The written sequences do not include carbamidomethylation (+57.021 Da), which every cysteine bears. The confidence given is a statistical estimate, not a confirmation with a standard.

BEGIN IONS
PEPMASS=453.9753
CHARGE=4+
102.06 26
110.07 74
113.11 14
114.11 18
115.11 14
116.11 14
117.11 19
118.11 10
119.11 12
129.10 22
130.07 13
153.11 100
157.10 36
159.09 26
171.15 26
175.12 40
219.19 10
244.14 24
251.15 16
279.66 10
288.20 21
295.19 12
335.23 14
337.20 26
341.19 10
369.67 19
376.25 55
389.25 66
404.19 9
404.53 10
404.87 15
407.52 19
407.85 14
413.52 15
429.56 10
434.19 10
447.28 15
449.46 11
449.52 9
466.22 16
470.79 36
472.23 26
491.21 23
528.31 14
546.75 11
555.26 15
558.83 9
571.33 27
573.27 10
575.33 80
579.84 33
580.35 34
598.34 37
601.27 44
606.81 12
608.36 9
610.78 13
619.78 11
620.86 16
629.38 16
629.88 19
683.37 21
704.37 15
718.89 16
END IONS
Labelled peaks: 102.06 [immonium E], 110.07 [immonium H], 159.09 [immonium W], 175.12 [y1], 244.14 [b2], 279.66 [y4-NH3++], 288.20 [y2], 341.19 [b3], 369.67 [b6++], 389.25 [y3], 404.87 [y9+++], 413.52 [b10+++], 434.19 [b7++], 472.23 [b4], 491.21 [b8++], 546.75 [b9-NH3++], 555.26 [b9++], 575.33 [y4], 601.27 [b5], 606.81 [y9++], 610.78 [b10-H2O++], 619.78 [b10++], 704.37 [y5]
Suggested sequence: RSPMEHENKEWTLR
Certainty: 0.99
Close rivals: nothing close
Monoisotopic mass: 1811.8737 Da
Error: -0.9 ppm
Explained intensity: 42%
Bonds covered: 12 of 13
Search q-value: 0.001
Neutral mass: 1811.872 Da

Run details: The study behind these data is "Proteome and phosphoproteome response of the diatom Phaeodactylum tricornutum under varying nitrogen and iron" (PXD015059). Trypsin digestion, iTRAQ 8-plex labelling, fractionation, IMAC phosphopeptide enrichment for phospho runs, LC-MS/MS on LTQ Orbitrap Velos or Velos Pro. Sample details: organism: Phaeodactylum tricornutum; material: cells. enzyme=trypsin. Mass spectrometer: LTQ Orbitrap Velos.